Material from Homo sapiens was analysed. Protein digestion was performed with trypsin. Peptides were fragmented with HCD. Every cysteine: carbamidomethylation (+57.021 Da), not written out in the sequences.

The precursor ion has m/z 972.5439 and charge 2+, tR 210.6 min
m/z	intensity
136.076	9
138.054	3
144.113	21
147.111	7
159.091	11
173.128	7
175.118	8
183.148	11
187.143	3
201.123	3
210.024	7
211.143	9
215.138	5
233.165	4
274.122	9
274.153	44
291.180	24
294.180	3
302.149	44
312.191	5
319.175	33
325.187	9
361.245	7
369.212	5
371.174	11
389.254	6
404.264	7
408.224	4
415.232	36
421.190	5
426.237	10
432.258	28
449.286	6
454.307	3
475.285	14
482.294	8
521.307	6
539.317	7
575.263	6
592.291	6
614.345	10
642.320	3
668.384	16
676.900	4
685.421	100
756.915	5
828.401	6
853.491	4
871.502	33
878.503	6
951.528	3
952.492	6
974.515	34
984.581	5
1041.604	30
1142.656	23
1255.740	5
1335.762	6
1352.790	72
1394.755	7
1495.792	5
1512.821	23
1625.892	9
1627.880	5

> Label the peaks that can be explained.
m/z 147.111: y1 +K
m/z 361.245: y3 +TL
m/z 475.285: y4 +N
m/z 685.421: y6 +PI
m/z 871.502: y7 +W
m/z 984.581: y8 +L
m/z 1041.604: y9 +G
m/z 521.307: y9^2
m/z 1142.656: y10 +T
m/z 1255.740: y11 +L
m/z 1352.790: y12 +P
m/z 676.900: y12^2
m/z 1512.821: y13 +C
m/z 756.915: y13^2
m/z 1625.892: y14 +I
m/z 319.175: b2 +[+43.0058]-KF
m/z 432.258: b3 +I
m/z 592.291: b4 +C
m/z 853.491: y7-H2O
m/z 1335.762: y12-NH3
m/z 668.384: y12-NH3^2
m/z 1495.792: y13-NH3
m/z 302.149: b2-NH3
m/z 415.232: b3-NH3
m/z 575.263: b4-NH3
m/z 144.113: a1
m/z 291.180: a2
m/z 404.264: a3
m/z 183.148: int PL-CO
m/z 187.143: int LT-CO
m/z 211.143: int PL
m/z 215.138: int LT
m/z 274.122: int IC
m/z 294.180: int PLT-H2O
m/z 312.191: int PLT
m/z 325.187: int PIN
m/z 369.212: int PLTG
m/z 371.174: int ICP
m/z 421.190: int FIC
m/z 482.294: int PLTGL
m/z 539.317: int PINTL
m/z 159.091: Imm-W

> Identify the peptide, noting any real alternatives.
{"[+43.0058]-KFICPLTGLWPINTLK": "high, 95%", "K[+43.0058]FICPLTGLWPINTLK": "very low, 5%"}

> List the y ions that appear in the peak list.
y1, y3, y4, y6, y7, y8, y9, y10, y11, y12, y13 and y14.